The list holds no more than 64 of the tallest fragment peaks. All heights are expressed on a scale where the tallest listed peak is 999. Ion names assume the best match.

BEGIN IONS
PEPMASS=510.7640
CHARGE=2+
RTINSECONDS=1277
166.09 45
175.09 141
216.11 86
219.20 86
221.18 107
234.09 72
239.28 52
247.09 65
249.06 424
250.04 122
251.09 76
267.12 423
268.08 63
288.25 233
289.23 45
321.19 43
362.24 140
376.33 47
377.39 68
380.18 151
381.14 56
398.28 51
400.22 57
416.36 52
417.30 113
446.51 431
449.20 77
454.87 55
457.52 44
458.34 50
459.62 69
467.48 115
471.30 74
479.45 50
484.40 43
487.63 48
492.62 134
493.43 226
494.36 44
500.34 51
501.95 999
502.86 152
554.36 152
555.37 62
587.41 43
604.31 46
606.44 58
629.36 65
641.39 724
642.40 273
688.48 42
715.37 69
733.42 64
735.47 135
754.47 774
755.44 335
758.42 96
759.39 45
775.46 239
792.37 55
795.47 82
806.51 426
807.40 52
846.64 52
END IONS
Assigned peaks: {"y1": 175.09, "b2-H2O": 249.06, "b2": 267.12, "y2": 288.25, "y5 2+": 321.19, "b3-H2O": 362.24, "b3": 380.18, "b3 13C": 381.14, "y3-NH3": 400.22, "y3": 417.30, "y7 2+": 446.51, "b4-H2O": 449.20, "p-H2O 2+": 501.95, "y4": 554.36, "y4 13C": 555.37, "b5": 604.31, "y5": 641.39, "y5 13C": 642.40, "b6-H2O": 715.37, "b6": 733.42, "y6": 754.47, "y6 13C": 755.44}
Putative peptide: EHLSHEIR (secure, 99%)
Chemical formula: C43H69N15O14
Share of listed intensity explained: 62%
Bonds covered: 7 of 7
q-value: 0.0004
Measured neutral mass: 1019.513 Da
Residues whose order the peaks leave open: none

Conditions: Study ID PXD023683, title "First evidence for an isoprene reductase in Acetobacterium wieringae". Recorded for this sample: organism: enrichment culture (Acetobacterium wieringae and Comamonas sp.); material: cells; medium: H2/bicarbonate minimal medium; treatment: no isoprene; time: 10 days. Enzyme: trypsin. Fragment spectra were generated by HCD and measured on Orbitrap Fusion Lumos. Low-resolution MS/MS; allow 0.5 m/z on fragment masses.